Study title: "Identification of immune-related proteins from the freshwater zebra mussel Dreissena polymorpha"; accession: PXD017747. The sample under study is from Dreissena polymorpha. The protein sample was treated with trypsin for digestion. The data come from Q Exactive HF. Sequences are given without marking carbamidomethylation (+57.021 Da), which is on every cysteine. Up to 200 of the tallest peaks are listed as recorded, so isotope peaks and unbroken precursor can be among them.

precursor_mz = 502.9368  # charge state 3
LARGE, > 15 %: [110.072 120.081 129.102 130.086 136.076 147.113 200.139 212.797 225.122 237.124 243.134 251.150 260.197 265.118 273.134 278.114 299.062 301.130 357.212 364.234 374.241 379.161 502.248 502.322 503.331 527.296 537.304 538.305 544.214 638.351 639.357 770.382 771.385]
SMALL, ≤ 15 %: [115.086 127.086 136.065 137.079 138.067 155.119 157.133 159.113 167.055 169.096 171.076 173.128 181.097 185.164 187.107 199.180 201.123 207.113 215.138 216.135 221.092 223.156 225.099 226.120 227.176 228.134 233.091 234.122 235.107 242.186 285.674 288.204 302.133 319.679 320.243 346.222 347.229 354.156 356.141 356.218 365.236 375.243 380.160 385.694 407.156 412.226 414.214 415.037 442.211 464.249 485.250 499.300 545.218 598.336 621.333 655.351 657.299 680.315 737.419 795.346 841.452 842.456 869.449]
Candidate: LLHYAGDVTYNIK (99%)
Molecular formula: C70H107N17O20
Explained intensity: 68%
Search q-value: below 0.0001
Protein match: Uncharacterized protein (DPMN_013757, A0A9D4S3Y4)
Assigned peaks:
638.351	y5
110.072	immonium H
364.234	b3
136.076	immonium Y
770.382	b7
537.304	y4
129.102	y1-H2O
147.113	y1
260.197	y2
278.114	internal-YN
374.241	y3
379.161	internal-TYN
237.124	internal-TY-CO
265.118	internal-TY
639.357	y5 isotope
130.086	y1-NH3
200.139	internal-NI-CO
301.130	internal-HY
251.150	internal-LH
538.305	y4 isotope
771.385	b7 isotope
527.296	b4
357.212	y3-NH3
273.134	internal-HY-CO
199.180	a2
346.222	b3-H2O
598.336	b5
365.236	b3 isotope
385.694	b7++
228.134	internal-NI
869.449	b8
499.300	a4
242.186	y2-H2O
414.214	internal-LHY
407.156	internal-YAGD
655.351	b6
841.452	a8
207.113	internal-YA-CO
302.133	internal-HY isotope
201.123	internal-VT
485.250	internal-LHYA
173.128	internal-VT-CO
842.456	a8 isotope
227.176	b2
319.679	y5++
375.243	y3 isotope
737.419	y6
223.156	internal-LH-CO
235.107	internal-YA
347.229	b3-H2O isotope
137.079	immonium Y isotope